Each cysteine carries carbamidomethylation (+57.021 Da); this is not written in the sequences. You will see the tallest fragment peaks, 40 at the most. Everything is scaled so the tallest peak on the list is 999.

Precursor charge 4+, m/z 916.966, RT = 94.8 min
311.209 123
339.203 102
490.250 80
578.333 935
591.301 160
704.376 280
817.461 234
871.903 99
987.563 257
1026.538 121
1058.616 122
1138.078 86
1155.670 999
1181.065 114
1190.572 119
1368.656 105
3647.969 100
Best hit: LTQAFHGSAITDEENKTITYTGMPAGILLTVEDK, probability 60%; else none of these, probability 40%
Precursor neutral mass: 3663.835 Da
Peaks accounted for: y4 490.25, y5 591.30, y6 704.38, y7 817.46, y9 987.56, y10 1058.62, y11 1155.67, y11^2 578.33, b10 1026.54, b22-H2O^2 1181.07, internal PAGI 339.20

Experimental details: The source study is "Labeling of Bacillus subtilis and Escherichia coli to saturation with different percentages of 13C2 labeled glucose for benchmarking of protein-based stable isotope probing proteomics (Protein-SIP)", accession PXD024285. Species listed for the study: Escherichia coli and Bacillus subtilis subsp. subtilis 6051-HGW. Recorded for this sample: strain: ATCC 6051; material: cells; medium: Bacillus minimal medium with glucose; treatment: glucose-2-13C labeling; dose: 0% 13C2 glucose (natural abundance). The peptides come from proteins digested with trypsin. Fragmentation by HCD; spectra measured on Q Exactive Plus.